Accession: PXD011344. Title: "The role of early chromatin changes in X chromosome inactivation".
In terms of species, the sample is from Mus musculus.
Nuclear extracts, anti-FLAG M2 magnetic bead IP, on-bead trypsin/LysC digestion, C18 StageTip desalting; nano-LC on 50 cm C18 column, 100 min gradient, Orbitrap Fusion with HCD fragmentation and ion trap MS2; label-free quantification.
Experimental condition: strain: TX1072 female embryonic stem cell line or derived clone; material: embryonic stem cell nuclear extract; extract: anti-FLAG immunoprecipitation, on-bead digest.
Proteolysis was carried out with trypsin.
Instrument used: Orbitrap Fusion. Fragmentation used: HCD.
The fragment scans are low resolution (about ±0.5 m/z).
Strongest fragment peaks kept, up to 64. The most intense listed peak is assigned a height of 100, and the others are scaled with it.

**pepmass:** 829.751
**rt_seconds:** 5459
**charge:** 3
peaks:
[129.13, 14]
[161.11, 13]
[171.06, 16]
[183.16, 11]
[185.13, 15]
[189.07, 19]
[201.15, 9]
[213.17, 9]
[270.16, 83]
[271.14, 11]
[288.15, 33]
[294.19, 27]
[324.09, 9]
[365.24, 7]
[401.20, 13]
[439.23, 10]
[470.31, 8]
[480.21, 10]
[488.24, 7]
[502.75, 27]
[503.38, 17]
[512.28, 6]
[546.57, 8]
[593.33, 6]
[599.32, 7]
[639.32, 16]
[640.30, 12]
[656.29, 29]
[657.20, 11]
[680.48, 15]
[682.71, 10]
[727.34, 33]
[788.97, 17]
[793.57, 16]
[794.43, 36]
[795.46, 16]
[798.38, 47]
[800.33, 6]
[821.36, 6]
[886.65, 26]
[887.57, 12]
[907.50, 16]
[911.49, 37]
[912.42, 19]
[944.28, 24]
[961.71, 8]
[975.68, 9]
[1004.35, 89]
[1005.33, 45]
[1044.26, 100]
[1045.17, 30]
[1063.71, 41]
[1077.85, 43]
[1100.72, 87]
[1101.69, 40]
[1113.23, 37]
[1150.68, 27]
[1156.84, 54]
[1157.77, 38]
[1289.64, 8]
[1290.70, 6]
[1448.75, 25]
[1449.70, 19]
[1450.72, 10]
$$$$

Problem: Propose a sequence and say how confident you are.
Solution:
#1 STVLSLDWHPNNVLLAAGSCDFK (high)

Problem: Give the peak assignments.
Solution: 294.19 -> y2, 512.28 -> y4, 599.32 -> y5, 656.29 -> y6, 727.34 -> y7, 798.38 -> y8, 911.49 -> y9, 1448.75 -> y14, 793.57 -> y15++, 886.65 -> y16++, 944.28 -> y17++, 1044.26 -> y19++, 1100.72 -> y20++, 189.07 -> b2, 288.15 -> b3, 401.20 -> b4, 201.15 -> b4++, 488.24 -> b5, 682.71 -> b12++, 788.97 -> b14++, 129.13 -> y1-H2O, 639.32 -> y6-NH3, 171.06 -> b2-H2O, 270.16 -> b3-H2O, 470.31 -> b5-H2O, 907.50 -> b17-H2O++, 161.11 -> a2, 657.20 -> y6 iso1, 912.42 -> y9 iso1, 1449.70 -> y14 iso1

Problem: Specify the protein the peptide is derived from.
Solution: Actin-related protein 2/3 complex subunit 1A (Arpc1a, Q9R0Q6), residues 143 to 165 (not unique: other genes encoding it, 2).

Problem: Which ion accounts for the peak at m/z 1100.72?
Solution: Identity of m/z 1100.72: y20++ - the last 20 residues (LSLDWHPNNVLLAAGSCDFK), charge 2+.

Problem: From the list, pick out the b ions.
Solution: b2, b3, b4, b5, b12 and b14.

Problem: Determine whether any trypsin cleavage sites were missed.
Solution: None were missed.